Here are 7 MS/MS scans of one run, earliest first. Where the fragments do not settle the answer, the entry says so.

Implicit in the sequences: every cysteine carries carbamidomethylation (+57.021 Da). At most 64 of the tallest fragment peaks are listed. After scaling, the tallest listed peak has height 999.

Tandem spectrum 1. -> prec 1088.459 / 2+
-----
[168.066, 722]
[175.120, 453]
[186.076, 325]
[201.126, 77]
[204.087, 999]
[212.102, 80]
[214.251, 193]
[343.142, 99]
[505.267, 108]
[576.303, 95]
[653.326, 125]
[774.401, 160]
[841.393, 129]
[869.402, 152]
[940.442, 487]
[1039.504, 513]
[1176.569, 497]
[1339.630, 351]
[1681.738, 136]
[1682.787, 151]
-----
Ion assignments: 1039.504 [y9], 1176.569 [y10], 940.442 [y8], 175.120 [y1], 1339.630 [y11], 869.402 [y7], 841.393 [y14^2], 653.326 [y5], 343.142 [PNM internal], 212.102 [PN internal], 201.126 [TV internal]
Plausible peptides:
1. MDCSPNMYHVASEYTVDR at M+1 (90%)
Explained intensity: 51%
Cleavages seen: 8 of 17

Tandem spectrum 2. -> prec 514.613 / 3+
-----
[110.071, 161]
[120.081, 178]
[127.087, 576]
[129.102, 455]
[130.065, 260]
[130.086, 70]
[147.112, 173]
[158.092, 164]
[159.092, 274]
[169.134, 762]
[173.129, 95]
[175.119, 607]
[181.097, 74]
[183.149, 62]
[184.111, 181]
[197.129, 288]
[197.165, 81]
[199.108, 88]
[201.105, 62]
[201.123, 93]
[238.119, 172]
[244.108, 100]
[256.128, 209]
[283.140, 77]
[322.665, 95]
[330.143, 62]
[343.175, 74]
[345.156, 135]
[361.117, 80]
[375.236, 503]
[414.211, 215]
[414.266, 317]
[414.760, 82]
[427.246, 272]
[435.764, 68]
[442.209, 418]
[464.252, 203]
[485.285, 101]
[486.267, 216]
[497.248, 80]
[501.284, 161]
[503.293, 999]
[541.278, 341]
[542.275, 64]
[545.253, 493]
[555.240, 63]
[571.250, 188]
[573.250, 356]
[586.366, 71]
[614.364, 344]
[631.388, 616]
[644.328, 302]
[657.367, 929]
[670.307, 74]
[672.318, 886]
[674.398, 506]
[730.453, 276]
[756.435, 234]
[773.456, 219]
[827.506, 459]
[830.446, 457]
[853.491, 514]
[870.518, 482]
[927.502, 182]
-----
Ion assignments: 503.293 [y4], 657.367 [y11^2], 672.318 [b6], 169.134 [VP-CO internal], 175.119 [y1], 853.491 [y7-NH3], 674.398 [y5], 375.236 [y3], 545.253 [a5], 870.518 [y7], 442.209 [PTGW internal], 573.250 [b5], 541.278 [PTGWV internal], 644.328 [a6], 197.129 [VP internal], 159.092 [imm(W)], 427.246 [y7-NH3^2], 756.435 [y6-NH3], 773.456 [y6], 486.267 [y4-NH3], 256.128 [PTG internal], 238.119 [PTG-H2O internal], 158.092 [y1-NH3], 345.156 [TGW internal], 485.285 [y4-H2O], 244.108 [GW internal], 173.129 [SL-CO internal], 201.123 [SL internal], 199.108 [PT internal], 343.175 [GWV internal], 181.097 [PT-H2O internal], 435.764 [y7^2], 555.240 [b5-H2O], 330.143 [b3], 201.105 [a2]
Plausible peptides:
1. MPTGWVPVK[Carbamyl]QSLR (90%)
Explained intensity: 64%
Cleavages seen: 9 of 12

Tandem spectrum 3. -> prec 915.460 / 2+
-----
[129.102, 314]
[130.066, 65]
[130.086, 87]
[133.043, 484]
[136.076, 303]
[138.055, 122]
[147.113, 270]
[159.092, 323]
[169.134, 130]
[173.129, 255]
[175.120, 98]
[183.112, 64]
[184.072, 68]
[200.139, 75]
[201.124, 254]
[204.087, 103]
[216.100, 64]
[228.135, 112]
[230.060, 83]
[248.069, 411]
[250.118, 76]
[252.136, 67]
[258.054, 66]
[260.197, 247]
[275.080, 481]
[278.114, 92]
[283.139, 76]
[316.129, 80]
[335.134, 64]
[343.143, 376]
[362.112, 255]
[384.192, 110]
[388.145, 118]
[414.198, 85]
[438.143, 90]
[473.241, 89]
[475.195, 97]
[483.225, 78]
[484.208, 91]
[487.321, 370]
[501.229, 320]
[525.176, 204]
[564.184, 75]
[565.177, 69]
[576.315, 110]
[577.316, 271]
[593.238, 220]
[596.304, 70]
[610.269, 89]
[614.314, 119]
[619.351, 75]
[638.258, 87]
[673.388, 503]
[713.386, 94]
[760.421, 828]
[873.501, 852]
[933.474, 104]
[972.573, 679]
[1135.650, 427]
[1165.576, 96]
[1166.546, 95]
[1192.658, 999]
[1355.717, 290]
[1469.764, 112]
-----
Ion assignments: 1192.658 [y11], 873.501 [y8], 760.421 [y7], 972.573 [y9], 673.388 [y6], 133.043 [imm(C(cam))], 275.080 [CN internal], 248.069 [SC internal], 343.143 [b3-H2O], 487.321 [y4], 129.102 [y1-H2O], 136.076 [imm(Y)], 1355.717 [y12], 147.113 [y1], 362.112 [SCN internal], 173.129 [a2], 201.124 [b2], 260.197 [y2], 525.176 [SCNY internal], 388.145 [SGEN internal], 1469.764 [y13], 228.135 [NI internal], 475.195 [b4], 278.114 [NY internal], 438.143 [CNY internal], 610.269 [a5], 638.258 [b5], 130.086 [y1-NH3], 414.198 [GENI internal], 230.060 [SC-H2O internal], 483.225 [YGYV internal], 250.118 [NY-CO internal], 200.139 [NI-CO internal], 183.112 [b2-H2O], 335.134 [NYG internal]
Plausible peptides:
1. ISCNYGYVLSGENIIK (75%)
2. another sequence or form (25%)

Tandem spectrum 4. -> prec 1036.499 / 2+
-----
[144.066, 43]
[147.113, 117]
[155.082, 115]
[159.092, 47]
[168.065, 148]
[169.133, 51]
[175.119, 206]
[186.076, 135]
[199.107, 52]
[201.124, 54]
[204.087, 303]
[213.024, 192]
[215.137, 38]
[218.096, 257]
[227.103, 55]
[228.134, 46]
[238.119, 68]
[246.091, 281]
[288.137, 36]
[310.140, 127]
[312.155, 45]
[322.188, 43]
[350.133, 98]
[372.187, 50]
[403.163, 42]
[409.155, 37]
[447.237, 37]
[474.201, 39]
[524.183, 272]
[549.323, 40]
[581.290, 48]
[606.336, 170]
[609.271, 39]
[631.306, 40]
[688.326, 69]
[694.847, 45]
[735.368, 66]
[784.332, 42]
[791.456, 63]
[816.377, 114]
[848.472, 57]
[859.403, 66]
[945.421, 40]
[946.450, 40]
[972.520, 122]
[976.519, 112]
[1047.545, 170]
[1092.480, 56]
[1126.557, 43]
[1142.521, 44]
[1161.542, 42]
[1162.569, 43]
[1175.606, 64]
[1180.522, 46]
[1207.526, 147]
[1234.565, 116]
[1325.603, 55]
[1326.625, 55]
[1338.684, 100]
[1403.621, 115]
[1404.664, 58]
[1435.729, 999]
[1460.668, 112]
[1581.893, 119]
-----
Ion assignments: 1435.729 [y12], 246.091 [b2], 524.183 [b4], 218.096 [a2], 175.119 [y1], 1047.545 [y9], 606.336 [y5], 1207.526 [b10-NH3], 976.519 [y8], 1338.684 [y11], 350.133 [AYD internal], 735.368 [y6], 1175.606 [y10], 848.472 [y7], 228.134 [VQ internal], 322.188 [y2], 549.323 [y4], 409.155 [b3]
Plausible peptides:
1. [Carbamyl]-MAYDLPYQAQLEGVQFR (85%)
2. another sequence or form (15%)
Explained intensity: 48%
Cleavages seen: 14 of 16

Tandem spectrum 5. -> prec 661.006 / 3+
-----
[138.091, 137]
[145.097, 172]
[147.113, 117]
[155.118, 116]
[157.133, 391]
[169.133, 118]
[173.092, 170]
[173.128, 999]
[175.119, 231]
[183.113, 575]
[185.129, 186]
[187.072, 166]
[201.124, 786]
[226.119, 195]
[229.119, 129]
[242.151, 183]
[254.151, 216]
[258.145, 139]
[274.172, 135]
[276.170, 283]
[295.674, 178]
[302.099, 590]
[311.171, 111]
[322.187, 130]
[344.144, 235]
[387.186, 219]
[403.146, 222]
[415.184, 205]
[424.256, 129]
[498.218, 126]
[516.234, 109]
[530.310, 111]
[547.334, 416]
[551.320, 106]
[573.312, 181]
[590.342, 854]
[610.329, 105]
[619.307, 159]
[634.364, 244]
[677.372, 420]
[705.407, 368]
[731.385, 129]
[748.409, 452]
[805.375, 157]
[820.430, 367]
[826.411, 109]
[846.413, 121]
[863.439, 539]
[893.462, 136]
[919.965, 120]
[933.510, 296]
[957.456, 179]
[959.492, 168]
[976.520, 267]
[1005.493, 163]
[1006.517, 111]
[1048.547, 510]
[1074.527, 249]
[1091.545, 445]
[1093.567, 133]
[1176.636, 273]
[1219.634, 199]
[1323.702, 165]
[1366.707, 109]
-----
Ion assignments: 173.128 [a2], 590.342 [y4], 201.124 [b2], 302.099 [ADD internal], 183.113 [b2-H2O], 863.439 [y7], 748.409 [y6], 1091.545 [y9], 677.372 [y5], 276.170 [FK internal], 976.520 [y8], 1074.527 [y9-NH3], 344.144 [DDL internal], 175.119 [y1], 403.146 [TADD internal], 387.186 [b4], 254.151 [b3-H2O], 415.184 [ADDL internal], 1219.634 [y10], 573.312 [y4-NH3], 295.674 [y4^2], 145.097 [TA-CO internal], 173.092 [TA internal], 959.492 [y8-NH3], 187.072 [AD internal], 1005.493 [b9], 322.187 [y2], 229.119 [DL internal], 731.385 [y6-NH3], 846.413 [y7-NH3], 1366.707 [y11], 610.329 [y10^2]
Plausible peptides:
1. VTADDLFKDIDASPK[Carbamyl]FR (90%)
Explained intensity: 62%
Cleavages seen: 12 of 16

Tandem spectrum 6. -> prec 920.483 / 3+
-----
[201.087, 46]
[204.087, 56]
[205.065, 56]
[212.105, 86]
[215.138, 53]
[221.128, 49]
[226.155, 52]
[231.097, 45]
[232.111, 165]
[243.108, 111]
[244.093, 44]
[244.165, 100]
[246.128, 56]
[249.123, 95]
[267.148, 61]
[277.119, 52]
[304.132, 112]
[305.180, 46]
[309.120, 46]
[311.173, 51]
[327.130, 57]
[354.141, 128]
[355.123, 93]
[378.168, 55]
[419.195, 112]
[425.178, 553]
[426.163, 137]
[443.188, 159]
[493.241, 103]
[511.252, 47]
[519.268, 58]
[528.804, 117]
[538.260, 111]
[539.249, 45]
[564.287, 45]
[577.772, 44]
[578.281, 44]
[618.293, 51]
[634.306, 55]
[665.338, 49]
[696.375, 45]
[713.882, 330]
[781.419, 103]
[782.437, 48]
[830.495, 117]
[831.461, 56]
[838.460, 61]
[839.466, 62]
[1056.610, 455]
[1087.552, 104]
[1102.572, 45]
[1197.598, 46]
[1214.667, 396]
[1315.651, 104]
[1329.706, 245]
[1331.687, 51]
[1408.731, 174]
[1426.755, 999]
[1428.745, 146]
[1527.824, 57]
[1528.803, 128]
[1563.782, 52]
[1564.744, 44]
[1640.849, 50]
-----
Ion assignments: 1426.755 [y13], 425.178 [b5-H2O], 1056.610 [y9], 1214.667 [y11], 713.882 [y13^2], 1329.706 [y12], 1408.731 [y13-H2O], 443.188 [b5], 426.163 [b5-NH3], 354.141 [b4-H2O], 528.804 [y9^2], 830.495 [y7], 419.195 [GM[Oxidation]IT internal], 304.132 [VGM[Oxidation] internal], 538.260 [b6-H2O], 243.108 [AGN internal], 1315.651 [b13-H2O], 355.123 [b4-NH3], 1527.824 [y14], 205.065 [GM[Oxidation] internal], 215.138 [IT internal], 201.087 [b2], 1102.572 [y20^2], 539.249 [b6-NH3]
Plausible peptides:
1. EAGNAILFVGM[Oxidation]ITPN[Deamidated]GTPESELVVKR (90%)
Explained intensity: 65%
Cleavages seen: 9 of 25

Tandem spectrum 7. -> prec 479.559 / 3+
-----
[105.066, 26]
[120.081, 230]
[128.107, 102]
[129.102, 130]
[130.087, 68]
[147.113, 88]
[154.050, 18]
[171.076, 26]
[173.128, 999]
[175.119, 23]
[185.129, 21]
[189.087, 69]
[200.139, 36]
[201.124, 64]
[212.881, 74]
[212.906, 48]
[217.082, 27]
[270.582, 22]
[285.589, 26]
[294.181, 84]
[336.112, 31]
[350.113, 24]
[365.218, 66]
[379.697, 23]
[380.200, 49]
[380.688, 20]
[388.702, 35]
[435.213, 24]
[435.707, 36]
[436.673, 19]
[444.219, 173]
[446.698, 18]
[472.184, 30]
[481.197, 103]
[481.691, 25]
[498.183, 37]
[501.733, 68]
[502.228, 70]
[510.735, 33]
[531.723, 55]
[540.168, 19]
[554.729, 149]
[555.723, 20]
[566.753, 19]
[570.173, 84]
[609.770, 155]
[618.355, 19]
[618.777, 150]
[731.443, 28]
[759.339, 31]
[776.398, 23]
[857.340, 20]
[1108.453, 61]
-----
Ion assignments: 173.128 [a2], 120.081 [imm(F)], 609.770 [y10-H2O^2], 618.777 [y10^2], 129.102 [y1-H2O], 147.113 [y1], 294.181 [y2], 570.173 [b5], 502.228 [y8-NH3^2], 189.087 [SE-CO internal], 501.733 [y8-H2O^2], 130.087 [y1-NH3], 365.218 [y3], 201.124 [b2], 510.735 [y8^2], 217.082 [SE internal], 185.129 [IA internal], 566.753 [y9-NH3^2]
Plausible peptides:
1. SISEDEFLIAFK with a calcium ion in place of two protons (+37.947 Da); the site is not settled (90%)

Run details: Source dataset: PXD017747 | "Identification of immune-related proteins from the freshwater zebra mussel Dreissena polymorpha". Organism of origin: Dreissena polymorpha. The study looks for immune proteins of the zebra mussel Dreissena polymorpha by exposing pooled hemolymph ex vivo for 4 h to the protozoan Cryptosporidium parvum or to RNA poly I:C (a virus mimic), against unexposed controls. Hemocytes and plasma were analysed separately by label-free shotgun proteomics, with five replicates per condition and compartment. The proteins had been digested by trypsin. Data were collected on Q Exactive HF.